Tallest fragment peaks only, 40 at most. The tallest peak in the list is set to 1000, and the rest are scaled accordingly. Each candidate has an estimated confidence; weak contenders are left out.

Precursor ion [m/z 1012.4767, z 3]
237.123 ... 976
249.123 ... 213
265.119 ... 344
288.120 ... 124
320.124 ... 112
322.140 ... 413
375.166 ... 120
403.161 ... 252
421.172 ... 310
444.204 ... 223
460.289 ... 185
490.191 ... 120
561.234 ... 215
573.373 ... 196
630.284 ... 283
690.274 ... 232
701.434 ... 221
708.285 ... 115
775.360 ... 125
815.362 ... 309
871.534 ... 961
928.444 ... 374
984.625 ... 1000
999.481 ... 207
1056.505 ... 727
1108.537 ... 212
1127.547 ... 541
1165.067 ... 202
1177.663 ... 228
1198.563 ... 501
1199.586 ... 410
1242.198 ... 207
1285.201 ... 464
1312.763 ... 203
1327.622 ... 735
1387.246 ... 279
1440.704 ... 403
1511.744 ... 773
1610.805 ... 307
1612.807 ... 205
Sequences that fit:
  GDFTSAELTETC(cam)LVAIEAAGALNAWC(cam)HK (high)
Mods: carbamidomethylation on C12 and carbamidomethylation on C26; Matched intensity: 47%; Protein: Glutamyl-tRNA(Gln) amidotransferase subunit A (gatA, A1AZJ4); Residues whose order the peaks leave open: G1-F3, S5-E7, L8-L13, E17-A18, N23-A24, C26-K28
Explained peaks: [(1511.744, "y14"), (1327.622, "y12"), (1056.505, "y9"), (1127.547, "y10"), (1440.704, "y13"), (928.444, "y7"), (421.172, "b4"), (815.362, "y6"), (1610.805, "y15"), (630.284, "y4"), (403.161, "b4-H2O"), (690.274, "b7-H2O"), (444.204, "y3"), (561.234, "b6-H2O"), (249.123, "FT internal"), (999.481, "y8"), (288.120, "SAE internal"), (490.191, "b5-H2O"), (708.285, "b7"), (320.124, "b3")]

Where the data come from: This one is from Paracoccus denitrificans PD1222. The sample: strain: PD1222; material: cells; time: mid-exponential phase; extract: SDS lysate, tryptic peptides (SP3). The proteins had been digested by trypsin. Instrument of acquisition: Q Exactive.